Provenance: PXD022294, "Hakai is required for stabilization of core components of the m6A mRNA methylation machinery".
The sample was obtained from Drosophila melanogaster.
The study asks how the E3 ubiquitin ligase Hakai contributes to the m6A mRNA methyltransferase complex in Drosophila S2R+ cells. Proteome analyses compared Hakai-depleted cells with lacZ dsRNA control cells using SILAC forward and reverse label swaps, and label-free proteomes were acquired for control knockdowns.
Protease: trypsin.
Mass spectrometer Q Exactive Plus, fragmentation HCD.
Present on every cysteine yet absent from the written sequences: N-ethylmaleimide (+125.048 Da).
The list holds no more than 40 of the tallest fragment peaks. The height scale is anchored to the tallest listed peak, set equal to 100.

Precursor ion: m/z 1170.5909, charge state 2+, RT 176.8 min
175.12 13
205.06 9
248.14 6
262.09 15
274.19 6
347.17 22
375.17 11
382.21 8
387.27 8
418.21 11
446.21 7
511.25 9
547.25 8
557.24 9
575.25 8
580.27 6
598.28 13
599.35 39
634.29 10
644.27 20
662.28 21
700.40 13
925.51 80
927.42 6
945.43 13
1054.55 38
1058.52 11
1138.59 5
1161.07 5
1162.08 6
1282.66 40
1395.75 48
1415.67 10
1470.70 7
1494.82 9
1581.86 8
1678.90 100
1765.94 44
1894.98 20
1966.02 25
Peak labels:
| m/z | ion |
|---|---|
| 175.12 | y1+ |
| 274.19 | y2+ |
| 387.27 | y3+ |
| 599.35 | y5+ |
| 700.40 | y6+ |
| 925.51 | y8+ |
| 1054.55 | y9+ |
| 1282.66 | y11+ |
| 1395.75 | y12+ |
| 1494.82 | y13+ |
| 1581.86 | y14+ |
| 1678.90 | y15+ |
| 1765.94 | y16+ |
| 1894.98 | y17+ |
| 1966.02 | y18+ |
| 205.06 | b2+ |
| 262.09 | b3+ |
| 375.17 | b4+ |
| 446.21 | b5+ |
| 575.25 | b6+ |
| 662.28 | b7+ |
| 945.43 | b10+ |
| 1058.52 | b11+ |
| 1415.67 | b14+ |
| 382.21 | b5-CH4SO+ |
| 511.25 | b6-CH4SO+ |
| 557.24 | b6-H2O+ |
| 598.28 | b7-CH4SO+ |
| 644.27 | b7-H2O+ |
| 927.42 | b10-H2O+ |
| 347.17 | a4+ |
| 418.21 | a5+ |
| 547.25 | a6+ |
| 634.29 | a7+ |
| 1138.59 | prec-CH4SO++ |
| 1162.08 | prec-NH3++ |
Top hit: GM(+15.99)GIAESPSVLLDEPQTPDIVR
Certainty: 99%
Chemical formula: C100H166N26O36S
Precursor error: -0.3 ppm
Backbone bonds with an ion: 17 of 21
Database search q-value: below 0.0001
Species: Drosophila melanogaster